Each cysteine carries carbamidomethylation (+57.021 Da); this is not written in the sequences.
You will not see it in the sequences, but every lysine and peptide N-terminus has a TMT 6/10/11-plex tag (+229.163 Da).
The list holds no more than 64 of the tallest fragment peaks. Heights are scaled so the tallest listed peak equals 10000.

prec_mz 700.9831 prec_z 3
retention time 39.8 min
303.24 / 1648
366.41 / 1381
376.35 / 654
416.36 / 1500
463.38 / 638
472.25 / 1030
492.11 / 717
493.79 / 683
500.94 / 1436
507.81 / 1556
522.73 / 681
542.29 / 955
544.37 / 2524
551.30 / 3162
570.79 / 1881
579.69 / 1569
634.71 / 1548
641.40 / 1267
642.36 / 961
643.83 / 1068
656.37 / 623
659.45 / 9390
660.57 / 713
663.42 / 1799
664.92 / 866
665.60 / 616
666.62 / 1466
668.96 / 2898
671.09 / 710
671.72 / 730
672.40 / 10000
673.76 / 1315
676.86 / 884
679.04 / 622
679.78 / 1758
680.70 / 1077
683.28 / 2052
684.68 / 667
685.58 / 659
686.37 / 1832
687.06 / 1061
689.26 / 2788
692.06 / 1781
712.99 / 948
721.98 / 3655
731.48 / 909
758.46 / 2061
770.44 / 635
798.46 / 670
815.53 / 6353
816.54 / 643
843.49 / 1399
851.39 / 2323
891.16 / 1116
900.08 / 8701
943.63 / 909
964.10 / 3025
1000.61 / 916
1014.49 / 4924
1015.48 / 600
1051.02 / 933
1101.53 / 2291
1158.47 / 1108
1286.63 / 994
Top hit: DM(+15.99)ES(+27.99)DYSGQGVDQLQR 85%; alternatively another sequence or form 15%
Elemental formula: C82[13C]4H134N23[15N]O35S; Calculated monoisotopic mass: 2099.9269 Da; Mass error: +0.3 ppm; Matched intensity: 72%; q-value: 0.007; From protein: Thymidylate synthase (TYMS, P04818); Observed mass: 2099.927 Da; Stretches of unproven order: D1-S4
Labelled peaks:
  303.24 y2
  416.36 y3
  544.37 y4
  659.45 y5
  758.46 y6
  815.53 y7
  943.63 y8
  472.25 y8++
  1000.61 y9
  500.94 y9++
  683.28 y12++
  851.39 b5
  1014.49 b6
  1101.53 b7
  551.30 b7++
  1158.47 b8
  579.69 b8++
  1286.63 b9
  643.83 b9++
  672.40 b10++
  721.98 b11++
  843.49 b13++
  900.08 b14++
  964.10 b15++
  641.40 y5-H2O
  798.46 y7-NH3
  463.38 y8-H2O++
  570.79 b8-H2O++
  663.42 b10-H2O++
  712.99 b11-H2O++
  770.44 b12-H2O++
  891.16 b14-H2O++
  660.57 y5 isotope
  816.54 y7 isotope
  1015.48 b6 isotope

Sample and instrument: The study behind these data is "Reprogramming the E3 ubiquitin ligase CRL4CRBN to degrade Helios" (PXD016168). Sampled organism(s): Homo sapiens. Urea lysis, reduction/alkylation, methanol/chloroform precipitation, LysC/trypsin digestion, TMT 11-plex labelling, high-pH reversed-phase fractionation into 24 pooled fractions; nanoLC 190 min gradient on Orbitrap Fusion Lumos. Sample conditions: run type: fraction series; strain: Jurkat; material: cells; health: T-cell acute lymphoblastic leukemia cell line; time: 4 hours; tmt channels: vehicle (DMSO) x3, ALV1 1 µM, ALV2 1 µM; fraction: 23. Proteins were subjected to digestion with trypsin. Instrument and fragmentation method: Orbitrap Fusion Lumos, CID. Expect fragment mass errors of up to 0.5 m/z.